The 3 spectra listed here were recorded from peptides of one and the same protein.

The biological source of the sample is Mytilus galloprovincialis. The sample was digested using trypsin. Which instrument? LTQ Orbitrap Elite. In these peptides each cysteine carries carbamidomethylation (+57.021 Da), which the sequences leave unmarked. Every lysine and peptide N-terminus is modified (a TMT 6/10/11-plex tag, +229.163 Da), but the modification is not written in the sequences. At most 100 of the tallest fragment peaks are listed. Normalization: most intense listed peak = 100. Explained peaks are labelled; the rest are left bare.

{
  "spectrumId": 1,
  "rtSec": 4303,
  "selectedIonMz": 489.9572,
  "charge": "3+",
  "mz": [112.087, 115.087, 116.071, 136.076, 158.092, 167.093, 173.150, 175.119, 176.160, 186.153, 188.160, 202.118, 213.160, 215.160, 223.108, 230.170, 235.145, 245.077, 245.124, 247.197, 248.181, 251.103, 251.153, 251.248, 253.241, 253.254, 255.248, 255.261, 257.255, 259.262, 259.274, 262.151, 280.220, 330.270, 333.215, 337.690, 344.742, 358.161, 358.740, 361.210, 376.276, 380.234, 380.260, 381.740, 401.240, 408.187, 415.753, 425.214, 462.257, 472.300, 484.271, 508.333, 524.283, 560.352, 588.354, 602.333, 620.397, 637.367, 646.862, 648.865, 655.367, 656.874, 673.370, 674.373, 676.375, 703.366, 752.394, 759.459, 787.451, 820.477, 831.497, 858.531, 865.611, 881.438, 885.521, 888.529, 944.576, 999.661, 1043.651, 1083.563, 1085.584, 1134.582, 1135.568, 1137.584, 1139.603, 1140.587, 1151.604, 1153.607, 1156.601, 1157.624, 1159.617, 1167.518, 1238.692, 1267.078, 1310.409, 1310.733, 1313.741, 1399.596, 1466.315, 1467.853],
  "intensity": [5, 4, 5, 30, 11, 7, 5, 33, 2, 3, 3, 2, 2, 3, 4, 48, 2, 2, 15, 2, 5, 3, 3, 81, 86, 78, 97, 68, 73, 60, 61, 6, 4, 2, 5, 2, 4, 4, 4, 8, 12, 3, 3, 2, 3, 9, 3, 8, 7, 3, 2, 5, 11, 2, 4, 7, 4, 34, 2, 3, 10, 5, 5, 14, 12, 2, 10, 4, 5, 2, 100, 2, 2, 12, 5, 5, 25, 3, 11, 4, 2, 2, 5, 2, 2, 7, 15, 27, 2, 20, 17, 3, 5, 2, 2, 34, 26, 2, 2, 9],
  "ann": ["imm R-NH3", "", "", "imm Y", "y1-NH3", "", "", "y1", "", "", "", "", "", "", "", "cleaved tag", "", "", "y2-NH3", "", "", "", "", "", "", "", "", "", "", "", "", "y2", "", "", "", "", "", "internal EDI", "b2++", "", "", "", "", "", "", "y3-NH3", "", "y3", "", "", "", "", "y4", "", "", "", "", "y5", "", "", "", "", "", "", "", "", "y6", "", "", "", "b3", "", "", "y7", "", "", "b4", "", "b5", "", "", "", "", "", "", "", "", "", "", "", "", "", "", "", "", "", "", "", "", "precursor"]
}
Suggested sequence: KEDIVYSR (high, 99%)

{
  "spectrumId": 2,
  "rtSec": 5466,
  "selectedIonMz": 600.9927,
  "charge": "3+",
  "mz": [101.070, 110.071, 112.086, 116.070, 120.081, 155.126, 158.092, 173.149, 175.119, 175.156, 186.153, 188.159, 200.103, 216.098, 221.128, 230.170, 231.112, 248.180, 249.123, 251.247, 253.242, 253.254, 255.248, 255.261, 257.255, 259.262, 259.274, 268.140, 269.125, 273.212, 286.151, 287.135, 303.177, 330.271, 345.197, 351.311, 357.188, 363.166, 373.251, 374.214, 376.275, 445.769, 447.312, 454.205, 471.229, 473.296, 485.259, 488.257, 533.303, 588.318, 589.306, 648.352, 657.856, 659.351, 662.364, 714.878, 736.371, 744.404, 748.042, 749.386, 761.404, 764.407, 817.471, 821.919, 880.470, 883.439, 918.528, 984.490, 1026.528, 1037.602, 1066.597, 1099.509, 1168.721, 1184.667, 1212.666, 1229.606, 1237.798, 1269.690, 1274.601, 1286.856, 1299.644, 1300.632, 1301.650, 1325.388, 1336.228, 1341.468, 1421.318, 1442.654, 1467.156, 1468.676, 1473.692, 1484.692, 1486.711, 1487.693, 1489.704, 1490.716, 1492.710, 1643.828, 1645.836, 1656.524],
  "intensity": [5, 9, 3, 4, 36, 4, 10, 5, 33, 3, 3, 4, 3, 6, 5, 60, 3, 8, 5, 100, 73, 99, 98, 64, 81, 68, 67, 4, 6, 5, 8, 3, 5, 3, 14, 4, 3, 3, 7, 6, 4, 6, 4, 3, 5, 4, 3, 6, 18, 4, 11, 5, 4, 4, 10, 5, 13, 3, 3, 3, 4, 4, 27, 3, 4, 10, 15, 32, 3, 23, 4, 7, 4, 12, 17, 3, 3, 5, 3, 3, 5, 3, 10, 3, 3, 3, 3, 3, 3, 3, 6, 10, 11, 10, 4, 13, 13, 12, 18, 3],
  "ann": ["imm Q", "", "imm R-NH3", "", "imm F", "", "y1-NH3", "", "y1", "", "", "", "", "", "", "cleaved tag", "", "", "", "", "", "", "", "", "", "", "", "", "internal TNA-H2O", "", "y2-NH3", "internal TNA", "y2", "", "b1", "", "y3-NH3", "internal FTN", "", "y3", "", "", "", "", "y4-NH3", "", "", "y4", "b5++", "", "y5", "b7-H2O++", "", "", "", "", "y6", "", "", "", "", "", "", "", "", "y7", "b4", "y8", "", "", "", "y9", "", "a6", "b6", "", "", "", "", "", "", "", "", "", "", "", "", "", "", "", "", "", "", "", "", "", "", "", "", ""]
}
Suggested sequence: DKDTFFTNAQR (high, 99%)

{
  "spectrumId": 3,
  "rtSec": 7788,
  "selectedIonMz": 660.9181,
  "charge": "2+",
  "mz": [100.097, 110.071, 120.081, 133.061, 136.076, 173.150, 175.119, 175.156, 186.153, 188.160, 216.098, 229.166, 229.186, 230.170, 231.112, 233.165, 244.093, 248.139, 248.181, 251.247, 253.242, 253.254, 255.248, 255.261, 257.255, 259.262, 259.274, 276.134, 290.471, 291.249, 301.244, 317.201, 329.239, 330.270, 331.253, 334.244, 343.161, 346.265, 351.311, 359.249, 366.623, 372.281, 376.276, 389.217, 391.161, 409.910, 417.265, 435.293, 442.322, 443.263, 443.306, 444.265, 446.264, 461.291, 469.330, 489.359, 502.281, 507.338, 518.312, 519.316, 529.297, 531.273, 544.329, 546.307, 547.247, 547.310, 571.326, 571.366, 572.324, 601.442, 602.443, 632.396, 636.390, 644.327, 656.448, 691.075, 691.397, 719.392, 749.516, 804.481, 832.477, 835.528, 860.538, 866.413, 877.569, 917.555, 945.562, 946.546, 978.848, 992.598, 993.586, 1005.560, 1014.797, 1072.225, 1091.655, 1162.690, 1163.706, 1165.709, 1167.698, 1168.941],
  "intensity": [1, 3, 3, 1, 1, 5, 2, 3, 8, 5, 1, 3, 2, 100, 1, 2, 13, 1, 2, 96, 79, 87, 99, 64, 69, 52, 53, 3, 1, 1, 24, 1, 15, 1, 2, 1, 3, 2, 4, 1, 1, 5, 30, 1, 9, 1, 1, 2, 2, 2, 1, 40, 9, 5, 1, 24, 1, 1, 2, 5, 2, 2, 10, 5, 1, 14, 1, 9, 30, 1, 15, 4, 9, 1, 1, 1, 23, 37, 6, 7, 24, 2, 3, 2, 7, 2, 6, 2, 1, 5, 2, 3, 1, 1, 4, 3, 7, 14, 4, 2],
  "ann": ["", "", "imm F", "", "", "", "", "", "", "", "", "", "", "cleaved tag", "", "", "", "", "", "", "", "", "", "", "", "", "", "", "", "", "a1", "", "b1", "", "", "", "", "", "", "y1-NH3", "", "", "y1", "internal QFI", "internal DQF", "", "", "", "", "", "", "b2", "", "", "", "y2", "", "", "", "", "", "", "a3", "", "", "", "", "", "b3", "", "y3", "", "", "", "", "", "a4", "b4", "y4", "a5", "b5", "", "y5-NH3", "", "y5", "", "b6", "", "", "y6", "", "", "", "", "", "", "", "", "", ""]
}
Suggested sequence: VDQFIIK (high, 99%)

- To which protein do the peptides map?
  Anoctamin (MGAL_10B007630, A0A8B6D6T7).

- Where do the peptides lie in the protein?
  VDQFIIK (258-264), DKDTFFTNAQR (265-275), KEDIVYSR (706-713).

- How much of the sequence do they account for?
  A total of 26 of 965 residues (3%).